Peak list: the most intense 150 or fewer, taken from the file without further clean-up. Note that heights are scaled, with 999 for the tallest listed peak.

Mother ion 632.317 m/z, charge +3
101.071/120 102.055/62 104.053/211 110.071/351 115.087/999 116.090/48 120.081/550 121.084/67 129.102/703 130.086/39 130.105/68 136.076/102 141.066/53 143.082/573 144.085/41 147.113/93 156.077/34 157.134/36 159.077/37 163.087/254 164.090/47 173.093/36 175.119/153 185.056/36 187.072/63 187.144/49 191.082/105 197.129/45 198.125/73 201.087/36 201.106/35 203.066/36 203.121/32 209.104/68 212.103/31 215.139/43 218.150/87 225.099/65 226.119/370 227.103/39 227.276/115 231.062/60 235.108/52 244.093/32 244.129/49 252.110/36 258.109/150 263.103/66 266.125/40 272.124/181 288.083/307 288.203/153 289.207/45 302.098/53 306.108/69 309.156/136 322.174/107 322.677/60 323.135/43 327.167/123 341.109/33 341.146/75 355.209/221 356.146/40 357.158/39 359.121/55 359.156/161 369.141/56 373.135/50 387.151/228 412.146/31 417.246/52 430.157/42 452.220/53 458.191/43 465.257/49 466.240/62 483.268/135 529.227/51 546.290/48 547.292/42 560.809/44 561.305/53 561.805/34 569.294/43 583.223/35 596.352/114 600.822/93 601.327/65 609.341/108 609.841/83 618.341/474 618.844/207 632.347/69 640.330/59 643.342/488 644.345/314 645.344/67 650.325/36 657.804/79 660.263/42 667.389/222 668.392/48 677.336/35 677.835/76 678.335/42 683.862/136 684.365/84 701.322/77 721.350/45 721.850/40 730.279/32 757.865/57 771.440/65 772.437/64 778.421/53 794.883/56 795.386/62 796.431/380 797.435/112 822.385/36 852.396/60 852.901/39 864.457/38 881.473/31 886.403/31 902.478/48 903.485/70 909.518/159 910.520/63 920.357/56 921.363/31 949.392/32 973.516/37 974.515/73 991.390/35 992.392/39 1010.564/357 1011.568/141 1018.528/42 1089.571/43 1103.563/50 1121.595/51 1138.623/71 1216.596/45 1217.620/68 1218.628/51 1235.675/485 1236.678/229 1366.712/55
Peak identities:
y(1): 147.113
y(2): 218.150
y(3): 355.209
y(4): 483.268
y(5): 596.352
y(6): 667.389
y(7): 796.431
y(8): 909.518
y(9): 1010.564
y(10): 1138.623
y(11): 1235.675
y(11)(2+): 618.341
y(12): 1366.712
y(12)(2+): 683.862
b(2): 143.082
b(3): 258.109
b(4): 373.135
b(5): 430.157
b(6): 529.227
b(7): 660.263
y(1)-H2O: 129.102
y(1)-NH3: 130.086
y(4)-H2O: 465.257
y(4)-NH3: 466.240
y(7)-H2O: 778.421
y(10)-NH3: 1121.595
y(10)-H2O(2+): 560.809
y(10)-NH3(2+): 561.305
y(11)-H2O(2+): 609.341
b(5)-H2O: 412.146
a(2): 115.087
int(AD-CO): 159.077
int(EA-CO): 173.093
int(AD): 187.072
int(TI-CO): 187.144
int(TI-H2O): 197.129
int(PQ-CO): 198.125
int(EA): 201.087
int(DD-CO): 203.066
int(HA): 209.104
int(TI): 215.139
int(PQ): 226.119
int(DD): 231.062
int(QH): 266.125
int(DGV): 272.124
int(DDG): 288.083
int(ADD): 302.098
int(PQT-H2O): 309.156
int(PQT): 327.167
int(MPQ): 357.158
int(ADDG): 359.121
int(DDGV): 387.151
int(PQTIE): 569.294
int(PQTIEA): 640.330
immonium Q: 101.071
immonium E: 102.055
immonium M: 104.053
immonium H: 110.071
a(2) 13C: 116.090
y(1)-H2O 13C: 130.105
b(2) 13C: 144.085
y(10)-NH3(2+) 13C: 561.805
y(11)-H2O(2+) 13C: 609.841
y(11)(2+) 13C: 618.844
y(6) 13C: 668.392
y(12)(2+) 13C: 684.365
y(7) 13C: 797.435
y(8) 13C: 910.520
y(9) 13C: 1011.568
y(11) 13C: 1236.678
Top hit: AADDGVMPQTIEAIQHAK
Match confidence: 99%
Mods: none | Elemental formula: C80H131N23O28S | Share of listed intensity explained: 63% | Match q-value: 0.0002 | Precursor neutral mass: 1893.929 Da | Termini: one end was not made by the enzyme

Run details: Digestion of the proteins employed trypsin. Peptide fragmentation: HCD.